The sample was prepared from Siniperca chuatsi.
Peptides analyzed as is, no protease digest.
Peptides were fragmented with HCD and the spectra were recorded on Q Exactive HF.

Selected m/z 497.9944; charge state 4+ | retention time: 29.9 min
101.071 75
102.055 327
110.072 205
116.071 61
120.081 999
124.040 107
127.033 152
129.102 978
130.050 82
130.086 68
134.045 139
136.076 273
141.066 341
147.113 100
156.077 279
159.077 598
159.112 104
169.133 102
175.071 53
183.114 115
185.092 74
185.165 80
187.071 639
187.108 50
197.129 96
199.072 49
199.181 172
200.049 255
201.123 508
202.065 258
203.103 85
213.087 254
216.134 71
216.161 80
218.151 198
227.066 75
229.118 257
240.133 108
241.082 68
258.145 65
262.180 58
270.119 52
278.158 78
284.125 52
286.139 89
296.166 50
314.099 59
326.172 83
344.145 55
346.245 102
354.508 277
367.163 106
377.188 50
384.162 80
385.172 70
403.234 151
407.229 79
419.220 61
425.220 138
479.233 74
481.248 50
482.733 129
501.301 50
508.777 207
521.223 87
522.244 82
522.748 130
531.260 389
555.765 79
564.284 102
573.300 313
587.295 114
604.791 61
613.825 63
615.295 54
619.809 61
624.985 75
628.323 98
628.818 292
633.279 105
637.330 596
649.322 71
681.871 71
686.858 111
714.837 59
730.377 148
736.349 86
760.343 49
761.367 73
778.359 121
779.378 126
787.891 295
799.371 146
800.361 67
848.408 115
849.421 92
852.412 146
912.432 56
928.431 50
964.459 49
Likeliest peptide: GEVEDSVQEARNAEEKAK
Confidence: 99%
Modifications: none; Monoisotopic mass: 1987.9447 Da; Intensity explained: 41%; Bonds covered: 11 of 17; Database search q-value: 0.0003; Observed mass: 1987.948 Da; Residues the ladder does not order: G1-E2, A10-E15
Marked peaks: 101.071 -> imm Q | 102.055 -> imm E | 129.102 -> y1-H2O | 130.086 -> y1-NH3 | 147.113 -> y1 | 159.077 -> a2 | 187.071 -> b2 | 201.123 -> y2-NH3 | 218.151 -> y2 | 258.145 -> a3 | 286.139 -> b3 | 344.145 -> VED internal | 346.245 -> y3 | 425.220 -> y11+++ | 508.777 -> y9++ | 573.300 -> y10++ | 628.323 -> y11-H2O++ | 628.818 -> y11-NH3++ | 637.330 -> y11++ | 686.858 -> y12++ | 730.377 -> y13++ | 779.378 -> y14-NH3++ | 787.891 -> y14++ | 852.412 -> y15++
Apparently also in the isolation window: YKVEEEFPDLSKHNNH (4+), giving 156.077 -> y1 | 270.119 -> y2 | 384.162 -> y3 | 521.223 -> y4 | 649.322 -> b5 | 736.349 -> y6 | 778.359 -> b6 | 964.459 -> y8